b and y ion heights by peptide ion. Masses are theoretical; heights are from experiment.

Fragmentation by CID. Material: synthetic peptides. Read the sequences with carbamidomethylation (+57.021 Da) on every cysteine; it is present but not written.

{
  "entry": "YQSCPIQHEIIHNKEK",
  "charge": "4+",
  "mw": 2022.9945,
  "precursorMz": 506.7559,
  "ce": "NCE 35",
  "ions": [[147.113, 11, "y1"], [173.436, 5, "y4+++"], [219.122, 1, "y5+++"], [276.155, 19, "y2"], [292.129, 170, "b2"], [328.180, 9, "y5++"], [337.526, 5, "y8+++"], [379.161, 15, "b3"], [383.212, 9, "y9+++"], [384.722, 10, "y6++"], [404.250, 9, "y3"], [425.898, 5, "y10+++"], [441.264, 15, "y7++"], [463.593, 23, "y11+++"], [495.944, 75, "y12+++"], [518.293, 13, "y4"], [539.192, 9, "b4"], [549.287, 87, "y13+++"], [572.248, 270, "b9++"], [574.315, 57, "y9++"], [578.298, 999, "y14+++"], [583.623, 11, "b14+++"], [620.984, 109, "y15+++"], [626.637, 31, "b15+++"], [638.344, 69, "y10++"], [655.352, 14, "y5"], [685.332, 23, "b11++"], [694.886, 16, "y11++"], [743.412, 483, "y12++"], [749.329, 4, "b6"], [753.862, 3, "b12++"], [768.436, 5, "y6"], [823.428, 3, "y13++"], [877.387, 1, "b7"], [881.520, 3, "y7"], [930.973, 1, "y15++"], [1010.563, 2, "y8"], [1143.489, 1, "b9"], [1147.622, 1, "y9"], [1369.657, 1, "b11"]]
}

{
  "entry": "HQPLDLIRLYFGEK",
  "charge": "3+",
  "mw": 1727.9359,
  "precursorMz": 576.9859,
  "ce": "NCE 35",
  "ions": [[167.092, 1, "y3++"], [182.092, 1, "b3++"], [266.125, 99, "b2"], [276.155, 3, "y2"], [296.148, 1, "b5++"], [333.177, 13, "y3"], [352.690, 1, "b6++"], [363.178, 2, "b3"], [378.700, 3, "y6++"], [409.232, 4, "b7++"], [456.751, 9, "y7++"], [476.262, 5, "b4"], [480.245, 23, "y4"], [487.283, 11, "b8++"], [513.293, 18, "y8++"], [543.825, 6, "b9++"], [569.835, 137, "y9++"], [591.289, 36, "b5"], [625.356, 12, "b10++"], [627.348, 21, "y10++"], [643.309, 9, "y5"], [683.890, 13, "y11++"], [698.890, 16, "b11++"], [704.373, 6, "b6"], [727.401, 13, "b12++"], [732.417, 999, "y12++"], [756.393, 13, "y6"], [791.922, 60, "b13++"], [796.446, 145, "y13++"], [817.457, 2, "b7"], [912.494, 4, "y7"], [973.558, 1, "b8"], [1025.578, 6, "y8"], [1086.642, 1, "b9"], [1138.662, 3, "y9"], [1249.705, 1, "b10"], [1253.689, 3, "y10"], [1366.773, 1, "y11"], [1463.826, 1, "y12"]]
}

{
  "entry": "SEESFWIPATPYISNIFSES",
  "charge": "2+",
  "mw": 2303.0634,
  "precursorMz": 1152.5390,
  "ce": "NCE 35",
  "ions": [[322.124, 1, "y3"], [346.124, 11, "b3"], [433.157, 11, "b4"], [469.193, 38, "y4"], [580.225, 24, "b5"], [582.277, 10, "y5"], [696.320, 8, "y6"], [766.304, 177, "b6"], [783.352, 19, "y7"], [879.388, 916, "b7"], [896.436, 22, "y8"], [976.441, 15, "b8"], [1047.478, 5, "b9"], [1059.499, 28, "y9"], [1156.552, 1, "y10"], [1245.579, 2, "b11"], [1257.600, 4, "y11"], [1328.637, 2, "y12"], [1408.642, 999, "b12"], [1425.690, 118, "y13"], [1521.726, 144, "b13"], [1538.774, 9, "y14"], [1608.758, 1, "b14"], [1722.801, 2, "b15"], [1724.853, 1, "y15"], [1835.885, 8, "b16"], [1982.953, 1, "b17"]]
}

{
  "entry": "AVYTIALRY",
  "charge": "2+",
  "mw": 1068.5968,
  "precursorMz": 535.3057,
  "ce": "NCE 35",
  "ions": [[171.113, 42, "b2"], [182.081, 306, "y1"], [334.176, 52, "b3"], [338.182, 193, "y2"], [444.769, 926, "b8++"], [450.253, 224, "y7++"], [451.266, 260, "y3"], [499.787, 3, "y8++"], [522.303, 611, "y4"], [548.308, 145, "b5"], [619.345, 143, "b6"], [635.388, 133, "y5"], [732.429, 112, "b7"], [736.435, 135, "y6"], [888.530, 999, "b8"], [899.499, 215, "y7"], [998.567, 1, "y8"]]
}

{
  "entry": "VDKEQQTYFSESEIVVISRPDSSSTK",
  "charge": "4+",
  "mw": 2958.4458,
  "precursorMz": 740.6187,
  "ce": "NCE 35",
  "ions": [[215.103, 5, "b2"], [248.160, 4, "y2"], [255.132, 4, "y5++"], [293.151, 2, "y8+++"], [322.161, 2, "y9+++"], [335.193, 3, "y3"], [343.198, 13, "b3"], [359.856, 4, "y10+++"], [361.172, 9, "y7++"], [415.206, 28, "b7++"], [422.225, 5, "y4"], [425.902, 9, "y12+++"], [439.222, 94, "y8++"], [463.596, 10, "y13+++"], [472.240, 31, "b4"], [482.738, 107, "y9++"], [496.738, 57, "b8++"], [506.611, 15, "y14+++"], [509.257, 31, "y5"], [539.280, 123, "y10++"], [570.272, 86, "b9++"], [578.635, 18, "y16+++"], [588.815, 141, "y11++"], [600.299, 48, "b5"], [607.646, 36, "y17+++"], [613.788, 60, "b10++"], [624.284, 16, "y6"], [638.349, 212, "y12++"], [656.669, 269, "y18+++"], [678.309, 113, "b11++"], [694.891, 206, "y13++"], [711.023, 181, "y19+++"], [721.336, 217, "y7"], [728.357, 115, "b6"], [744.706, 5, "y20+++"], [759.412, 116, "y14++"], [779.397, 26, "b20+++"], [786.347, 93, "b13++"], [787.392, 34, "y21+++"], [802.928, 620, "y15++"], [829.405, 109, "b7"], [830.078, 40, "y22+++"], [842.889, 87, "b14++"], [846.750, 20, "b22+++"], [867.449, 288, "y16++"], [873.092, 21, "y23+++"], [877.437, 18, "y8"], [892.423, 34, "b15++"], [910.965, 843, "y17++"], [915.791, 98, "y24+++"], [938.454, 29, "b25+++"], [941.957, 47, "b16++"], [954.133, 83, "y25+++"], [964.469, 9, "y9"], [984.500, 999, "y18++"], [992.468, 101, "b8"], [998.499, 39, "b17++"], [1066.031, 200, "y19++"], [1077.553, 7, "y10"], [1116.555, 55, "y20++"], [1120.066, 7, "b19++"], [1139.537, 41, "b9"], [1168.592, 5, "b20++"], [1176.622, 7, "y11"], [1180.584, 6, "y21++"], [1226.569, 13, "b10"], [1244.614, 5, "y22++"], [1269.622, 3, "b22++"], [1275.690, 4, "y12"], [1309.135, 1, "y23++"], [1355.611, 6, "b11"], [1356.654, 8, "b24++"], [1388.774, 1, "y13"], [1430.696, 1, "y25++"], [1442.643, 3, "b12"], [1571.686, 1, "b13"], [1604.849, 1, "y15"], [1684.770, 1, "b14"], [1783.839, 1, "b15"]]
}

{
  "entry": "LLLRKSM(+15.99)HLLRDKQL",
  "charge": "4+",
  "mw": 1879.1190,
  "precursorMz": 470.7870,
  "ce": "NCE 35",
  "ions": [[208.823, 1, "b5+++"], [220.466, 2, "y5+++"], [227.175, 47, "b2"], [237.834, 1, "b6+++"], [252.145, 2, "y4++"], [258.161, 56, "y6+++"], [260.160, 11, "y2"], [286.846, 1, "b7+++"], [295.855, 3, "y7+++"], [330.195, 6, "y5++"], [340.259, 8, "b3"], [341.542, 11, "y8+++"], [356.247, 17, "b6++"], [370.227, 7, "b9+++"], [386.737, 10, "y6++"], [388.255, 30, "y3"], [407.922, 14, "b10+++"], [419.564, 30, "y10+++"], [429.765, 13, "b7++"], [443.279, 136, "y7++"], [459.955, 380, "b11+++"], [462.262, 145, "y11+++"], [496.361, 8, "b4"], [498.295, 123, "b8++"], [498.298, 123, "b12+++"], [503.282, 28, "y4"], [511.809, 41, "y8++"], [514.296, 55, "y12+++"], [540.996, 340, "b13+++"], [551.991, 999, "y13+++"], [554.837, 38, "b9++"], [583.682, 302, "b14+++"], [585.327, 22, "y9++"], [589.686, 781, "y14+++"], [611.379, 18, "b10++"], [624.456, 29, "b5"], [628.843, 13, "y10++"], [659.383, 11, "y5"], [689.429, 8, "b11++"], [711.488, 14, "b6"], [746.943, 20, "b12++"], [770.941, 14, "y12++"], [772.468, 18, "y6"], [810.990, 69, "b13++"], [827.483, 5, "y13++"], [858.523, 3, "b7"], [884.025, 1, "y14++"], [885.552, 3, "y7"], [995.582, 1, "b8"], [1022.611, 1, "y8"], [1169.646, 1, "y9"]]
}

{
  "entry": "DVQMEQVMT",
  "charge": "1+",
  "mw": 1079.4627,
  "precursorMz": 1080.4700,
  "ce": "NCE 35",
  "ions": [[343.161, 12, "b3"], [350.174, 1, "y3"], [474.202, 18, "b4"], [478.233, 13, "y4"], [603.244, 71, "b5"], [607.276, 9, "y5"], [731.303, 120, "b6"], [738.316, 12, "y6"], [830.371, 999, "b7"], [866.375, 24, "y7"], [961.412, 861, "b8"], [965.443, 11, "y8"]]
}

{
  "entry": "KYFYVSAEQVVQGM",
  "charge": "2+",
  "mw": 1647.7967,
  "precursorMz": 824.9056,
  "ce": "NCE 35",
  "ions": [[292.166, 49, "b2"], [335.138, 212, "y3"], [430.221, 33, "b7++"], [434.207, 125, "y4"], [439.234, 59, "b3"], [533.275, 56, "y5"], [602.297, 210, "b4"], [608.306, 276, "b10++"], [661.334, 288, "y6"], [701.366, 893, "b5"], [721.869, 571, "b12++"], [750.380, 772, "b13++"], [788.398, 294, "b6"], [790.376, 216, "y7"], [859.435, 243, "b7"], [861.413, 121, "y8"], [948.445, 575, "y9"], [988.477, 221, "b8"], [1047.514, 138, "y10"], [1116.536, 264, "b9"], [1210.577, 114, "y11"], [1215.604, 615, "b10"], [1314.673, 999, "b11"], [1357.646, 59, "y12"], [1442.731, 7, "b12"], [1520.709, 62, "y13"]]
}

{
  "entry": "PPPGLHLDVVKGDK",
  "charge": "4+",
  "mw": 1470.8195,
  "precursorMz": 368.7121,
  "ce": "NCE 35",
  "ions": [[131.574, 2, "y2++"], [147.113, 44, "y1"], [160.084, 1, "y3++"], [195.113, 24, "b2"], [215.803, 16, "y6+++"], [224.132, 16, "y4++"], [254.145, 3, "y7+++"], [262.140, 5, "y2"], [273.666, 11, "y5++"], [292.166, 3, "b3"], [300.169, 2, "b6++"], [319.161, 112, "y3"], [323.200, 181, "y6++"], [337.526, 109, "y9+++"], [349.187, 27, "b4"], [356.711, 28, "b7++"], [375.221, 2, "y10+++"], [380.714, 18, "y7++"], [385.229, 3, "b11+++"], [394.228, 5, "y11+++"], [404.236, 3, "b12+++"], [426.579, 328, "y12+++"], [437.256, 177, "y8++"], [442.579, 242, "b13+++"], [447.256, 88, "y4"], [458.930, 999, "y13+++"], [462.271, 68, "b5"], [463.758, 159, "b9++"], [505.785, 47, "y9++"], [513.293, 31, "b10++"], [546.325, 25, "y5"], [562.327, 5, "y10++"], [577.340, 2, "b11++"], [590.838, 12, "y11++"], [599.330, 11, "b6"], [605.851, 2, "b12++"], [639.364, 90, "y12++"], [645.393, 19, "y6"], [663.364, 1, "b13++"], [687.891, 1, "y13++"], [712.414, 2, "b7"], [760.420, 18, "y7"], [827.441, 4, "b8"], [873.504, 4, "y8"], [926.509, 6, "b9"], [1010.563, 1, "y9"], [1025.578, 1, "b10"]]
}

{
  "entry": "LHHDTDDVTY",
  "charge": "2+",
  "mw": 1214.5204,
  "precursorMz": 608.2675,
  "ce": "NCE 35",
  "ions": [[182.081, 29, "y1"], [251.150, 12, "b2"], [283.129, 205, "y2"], [360.159, 1, "b6++"], [382.197, 12, "y3"], [388.209, 5, "b3"], [417.672, 13, "b7++"], [467.207, 154, "b8++"], [497.224, 6, "y4"], [503.236, 31, "b4"], [517.731, 999, "b9++"], [551.725, 2, "y9++"], [713.299, 6, "y6"], [719.311, 23, "b6"], [828.326, 2, "y7"], [834.338, 50, "b7"], [933.406, 367, "b8"], [965.385, 13, "y8"], [1034.454, 62, "b9"]]
}

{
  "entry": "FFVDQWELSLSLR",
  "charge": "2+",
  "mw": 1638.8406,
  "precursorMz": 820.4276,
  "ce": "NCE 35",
  "ions": [[288.203, 101, "y2"], [295.144, 260, "b2"], [375.235, 481, "y3"], [394.213, 100, "b3"], [409.243, 6, "y7++"], [488.319, 391, "y4"], [502.282, 6, "y8++"], [509.239, 146, "b4"], [566.311, 43, "y9++"], [575.351, 999, "y5"], [637.298, 205, "b5"], [673.359, 145, "y11++"], [688.435, 683, "y6"], [746.893, 119, "y12++"], [817.478, 10, "y7"], [823.377, 16, "b6"], [952.420, 250, "b7"], [1003.557, 830, "y8"], [1065.504, 397, "b8"], [1131.616, 321, "y9"], [1152.536, 138, "b9"], [1246.643, 737, "y10"], [1265.620, 191, "b10"], [1345.711, 422, "y11"], [1352.652, 52, "b11"], [1465.736, 36, "b12"], [1492.779, 4, "y12"]]
}

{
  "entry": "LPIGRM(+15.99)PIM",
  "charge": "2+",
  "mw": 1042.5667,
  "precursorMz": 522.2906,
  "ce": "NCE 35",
  "ions": [[150.058, 8, "y1"], [211.144, 117, "b2"], [263.142, 9, "y2"], [269.179, 1, "b5++"], [324.228, 58, "b3"], [332.169, 1, "y5++"], [342.697, 54, "b6++"], [360.195, 62, "y3"], [381.250, 14, "b4"], [391.223, 297, "b7++"], [417.222, 111, "y7++"], [447.765, 717, "b8++"], [465.749, 999, "y8++"], [507.231, 24, "y4"], [537.351, 25, "b5"], [663.332, 20, "y5"], [684.386, 139, "b6"], [720.353, 256, "y6"], [781.439, 19, "b7"], [833.437, 225, "y7"], [894.523, 55, "b8"], [930.490, 31, "y8"]]
}